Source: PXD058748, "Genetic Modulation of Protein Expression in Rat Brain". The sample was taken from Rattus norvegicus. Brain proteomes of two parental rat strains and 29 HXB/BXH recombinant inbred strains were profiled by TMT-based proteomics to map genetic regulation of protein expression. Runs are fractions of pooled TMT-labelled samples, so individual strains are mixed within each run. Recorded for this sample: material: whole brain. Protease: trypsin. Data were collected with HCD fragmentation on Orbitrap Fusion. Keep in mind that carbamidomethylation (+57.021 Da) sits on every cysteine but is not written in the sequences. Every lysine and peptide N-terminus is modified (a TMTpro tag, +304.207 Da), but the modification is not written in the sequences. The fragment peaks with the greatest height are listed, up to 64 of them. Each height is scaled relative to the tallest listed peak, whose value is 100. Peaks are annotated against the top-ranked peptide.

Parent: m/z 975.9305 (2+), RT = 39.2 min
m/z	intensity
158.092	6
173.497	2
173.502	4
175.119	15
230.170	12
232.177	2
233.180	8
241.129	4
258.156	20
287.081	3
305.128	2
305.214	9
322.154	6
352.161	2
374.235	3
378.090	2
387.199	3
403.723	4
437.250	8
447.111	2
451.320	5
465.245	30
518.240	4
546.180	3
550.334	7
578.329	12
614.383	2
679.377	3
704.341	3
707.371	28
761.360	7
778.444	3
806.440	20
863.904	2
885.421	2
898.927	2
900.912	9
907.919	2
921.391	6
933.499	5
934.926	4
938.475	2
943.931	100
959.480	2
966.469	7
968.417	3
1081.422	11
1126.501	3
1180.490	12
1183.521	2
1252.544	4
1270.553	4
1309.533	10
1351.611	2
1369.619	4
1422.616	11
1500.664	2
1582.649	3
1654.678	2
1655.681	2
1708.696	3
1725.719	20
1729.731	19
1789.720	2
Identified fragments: 158.09 y1-NH3, 175.12 y1, 258.16 y2-CH4SO, 305.13 y2-NH3, 305.21 whole tag, 322.15 y2, 378.09 internal CCG, 387.20 y3-CH4SO, 437.25 a1, 465.25 b1, 518.24 y4-CH4SO, 550.33 a2, 578.33 b2, 679.38 a3, 704.34 y6-CH4SO, 707.37 b3, 761.36 y7-CH4SO, 778.44 a4, 806.44 b4, 921.39 y8-CH4SO, 938.48 a5, 943.93 precursor-CH4SO²⁺, 966.47 b5, 1081.42 y9-CH4SO, 1126.50 b6, 1180.49 y10-CH4SO, 1183.52 b7, 1252.54 b8-H2O, 1270.55 b8, 1309.53 y11-CH4SO, 1351.61 b9-H2O, 1369.62 b9, 1422.62 y12-CH4SO, 1500.66 b10
Sequence: CIEVCCGSVMEM(ox)R [almost certain, 99%]
Monoisotopic mass: 1949.8462 Da | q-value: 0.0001